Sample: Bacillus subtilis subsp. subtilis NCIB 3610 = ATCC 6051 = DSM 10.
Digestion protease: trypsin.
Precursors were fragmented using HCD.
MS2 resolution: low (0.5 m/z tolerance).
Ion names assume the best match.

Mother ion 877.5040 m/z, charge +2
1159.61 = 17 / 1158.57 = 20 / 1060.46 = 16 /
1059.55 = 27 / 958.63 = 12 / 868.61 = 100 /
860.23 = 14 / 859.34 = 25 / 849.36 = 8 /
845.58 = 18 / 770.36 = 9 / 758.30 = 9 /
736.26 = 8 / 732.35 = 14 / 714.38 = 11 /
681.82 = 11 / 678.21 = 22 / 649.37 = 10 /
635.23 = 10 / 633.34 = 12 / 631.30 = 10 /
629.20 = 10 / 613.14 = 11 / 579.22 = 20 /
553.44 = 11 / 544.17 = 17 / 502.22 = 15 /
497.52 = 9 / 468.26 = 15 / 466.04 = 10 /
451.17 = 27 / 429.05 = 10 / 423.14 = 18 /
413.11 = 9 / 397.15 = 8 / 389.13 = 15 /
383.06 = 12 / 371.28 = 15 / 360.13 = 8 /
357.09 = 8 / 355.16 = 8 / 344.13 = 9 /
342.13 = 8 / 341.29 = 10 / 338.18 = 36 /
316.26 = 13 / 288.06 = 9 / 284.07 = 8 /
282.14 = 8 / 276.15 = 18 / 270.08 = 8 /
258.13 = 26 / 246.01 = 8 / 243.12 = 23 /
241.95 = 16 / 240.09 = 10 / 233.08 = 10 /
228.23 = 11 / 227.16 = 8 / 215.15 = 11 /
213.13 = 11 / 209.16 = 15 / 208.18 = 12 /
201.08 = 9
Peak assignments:
mz,ion
868.61,precursor-H2O²⁺
338.18,b3-NH3
1059.55,y9
451.17,b4-NH3
678.21,b6-NH3
1158.57,y10
579.22,b5-NH3
845.58,y7
276.15,y2
1159.61,y10 iso1
1060.46,y9 iso1
468.26,b4
209.16,b2-NH3
502.22,y4
389.13,y3
732.35,y6
958.63,y8
208.18,b2-H2O
714.38,y6-H2O
631.30,y5
355.16,b3
Matches:
1. QPELQVTLLTEIIEK (firm, 99%)
Monoisotopic mass: 1752.9873 Da
Intensity explained: 48%
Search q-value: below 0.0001
From protein: Nucleoid occlusion protein (noc, P37524)
Residues: 196-210
Neutral mass: 1752.993 Da
Order not fixed by the main ion series: Q1-E3, E14-K15